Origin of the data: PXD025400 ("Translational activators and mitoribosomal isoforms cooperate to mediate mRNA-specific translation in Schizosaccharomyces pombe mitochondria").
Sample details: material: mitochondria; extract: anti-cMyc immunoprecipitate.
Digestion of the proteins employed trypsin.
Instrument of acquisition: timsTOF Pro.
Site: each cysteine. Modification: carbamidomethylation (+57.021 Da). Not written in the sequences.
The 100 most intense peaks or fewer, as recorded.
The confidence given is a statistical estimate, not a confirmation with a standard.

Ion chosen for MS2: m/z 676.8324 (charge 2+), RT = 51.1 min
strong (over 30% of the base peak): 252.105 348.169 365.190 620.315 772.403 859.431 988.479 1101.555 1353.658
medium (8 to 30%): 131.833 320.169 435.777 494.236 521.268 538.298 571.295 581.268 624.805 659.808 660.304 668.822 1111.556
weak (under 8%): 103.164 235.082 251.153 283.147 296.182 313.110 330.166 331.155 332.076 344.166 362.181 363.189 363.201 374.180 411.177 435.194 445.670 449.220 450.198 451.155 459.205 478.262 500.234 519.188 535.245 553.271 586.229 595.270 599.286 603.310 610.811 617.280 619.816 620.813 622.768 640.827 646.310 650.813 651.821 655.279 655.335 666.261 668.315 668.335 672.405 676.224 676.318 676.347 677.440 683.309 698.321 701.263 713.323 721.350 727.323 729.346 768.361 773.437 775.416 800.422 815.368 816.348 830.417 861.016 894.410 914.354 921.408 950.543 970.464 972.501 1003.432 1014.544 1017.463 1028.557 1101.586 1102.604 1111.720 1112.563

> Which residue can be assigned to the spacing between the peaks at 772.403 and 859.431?
The peaks are 87.028 apart, matching serine (S) with residue mass 87.032.

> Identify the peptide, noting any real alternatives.
NHLESYAYSLR [99%]

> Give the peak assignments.
ion	m/z
b2-NH3	235.082
int(HL)	251.153
b2	252.105
int(LES)	330.166
b3-NH3	348.169
b3	365.190
b4	494.236
y4-NH3	521.268
y4	538.298
a5	553.271
b5	581.268
y10-H2O++	610.811
y10++	619.816
prec-NH3++	668.315
y6	772.403
b7	815.368
y7	859.431
y8-H2O	970.464
y8	988.479
y9	1101.555

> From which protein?
Probable heat shock protein ssa1 (ssa1, Q10265), residues 538 to 548 (shared; other genes: 1).

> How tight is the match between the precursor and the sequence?
The calculated m/z equals 676.8333; accordingly, the error equals -1.3 ppm.

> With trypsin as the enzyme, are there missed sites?
No missed cleavages.